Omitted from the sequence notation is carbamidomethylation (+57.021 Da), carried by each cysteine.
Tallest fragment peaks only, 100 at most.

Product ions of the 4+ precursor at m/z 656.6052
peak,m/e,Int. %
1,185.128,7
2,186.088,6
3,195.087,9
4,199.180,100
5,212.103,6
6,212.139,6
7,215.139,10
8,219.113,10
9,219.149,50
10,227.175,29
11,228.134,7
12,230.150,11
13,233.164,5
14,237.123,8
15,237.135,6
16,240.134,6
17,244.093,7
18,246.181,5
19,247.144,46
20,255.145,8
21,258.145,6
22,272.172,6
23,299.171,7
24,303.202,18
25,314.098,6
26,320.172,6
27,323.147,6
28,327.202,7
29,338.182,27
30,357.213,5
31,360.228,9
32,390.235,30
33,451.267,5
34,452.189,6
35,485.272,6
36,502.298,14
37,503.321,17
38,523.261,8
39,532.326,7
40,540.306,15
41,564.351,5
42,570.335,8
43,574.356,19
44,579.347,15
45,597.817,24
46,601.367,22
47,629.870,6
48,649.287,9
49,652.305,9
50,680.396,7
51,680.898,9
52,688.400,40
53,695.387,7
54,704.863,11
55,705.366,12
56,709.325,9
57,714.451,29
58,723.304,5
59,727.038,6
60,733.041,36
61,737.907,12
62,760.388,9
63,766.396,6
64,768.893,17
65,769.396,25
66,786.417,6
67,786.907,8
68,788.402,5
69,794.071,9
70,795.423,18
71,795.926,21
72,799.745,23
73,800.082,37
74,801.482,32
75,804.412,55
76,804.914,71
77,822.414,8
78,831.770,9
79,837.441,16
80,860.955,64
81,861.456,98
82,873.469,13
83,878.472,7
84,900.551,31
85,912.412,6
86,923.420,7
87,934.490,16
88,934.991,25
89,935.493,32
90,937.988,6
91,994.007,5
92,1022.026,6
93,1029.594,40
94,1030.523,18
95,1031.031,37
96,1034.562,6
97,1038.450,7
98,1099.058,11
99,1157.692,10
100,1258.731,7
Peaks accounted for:
* 199.180 = a2
* 1029.594 = y10
* 688.400 = y7
* 800.082 = y23+++ 13C
* 1031.031 = y20++ 13C
* 733.041 = y21+++
* 801.482 = y8
* 935.493 = b9
* 900.551 = y9
* 390.235 = y4
* 227.175 = b2
* 338.182 = TVH internal
* 799.745 = y23+++
* 795.926 = y15++ 13C
* 574.356 = y6
* 1030.523 = y20++
* 303.202 = y3
* 795.423 = y15++
* 503.321 = y5
* 837.441 = y24+++
* 579.347 = y11++
* 873.469 = y17++
* 737.907 = y14++
* 1099.058 = y21++
* 230.150 = TK internal
* 1157.692 = y11
* 215.139 = LT internal
* 680.898 = y13++ 13C
* 195.087 = HG internal
* 786.907 = y15-NH3++
* 680.396 = y13++
* 185.128 = AL internal
* 299.171 = LNA internal
* 327.202 = VLN internal
* 1258.731 = y12
* 228.134 = LN internal
* 878.472 = b8
* 237.135 = VH internal
* 937.988 = y18++
* 452.189 = HGQE internal
* 212.139 = TK-H2O internal
* 240.134 = KE-H2O internal
* 1034.562 = b10
* 186.088 = GQ internal
* 320.172 = TVH-H2O internal
* 786.417 = y15-H2O++
* 629.870 = y12++
* 258.145 = KE internal
* 323.147 = HGQ internal
* 564.351 = b5
* 357.213 = KEV internal
* 451.267 = LTVH internal
* 246.181 = y2
Sequence: LLTVHGQEGVDDTTKEVLNALSGVK
Estimated probability: 0.99
Formula: C113H191N31O40 | Theoretical neutral mass: 2622.3865 Da | Error: +2.0 ppm | Cleavages seen: 21 of 24 | From protein: Adenylate kinase (adk, A3DJJ3) | Protein positions: 192-216 | Species: Acetivibrio thermocellus

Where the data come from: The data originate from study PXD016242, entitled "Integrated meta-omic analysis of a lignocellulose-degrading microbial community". Sample details: organism: SEM1b microbial consortium (Ruminiclostridium thermocellum, Coprothermobacter proteolyticus, Methanothermobacter thermautotrophicus and others); material: cells from culture; medium: spruce cellulose medium; time: 13 h. Proteins were proteolysed with trypsin. Peptides were fragmented with HCD and the spectra were recorded on Q Exactive.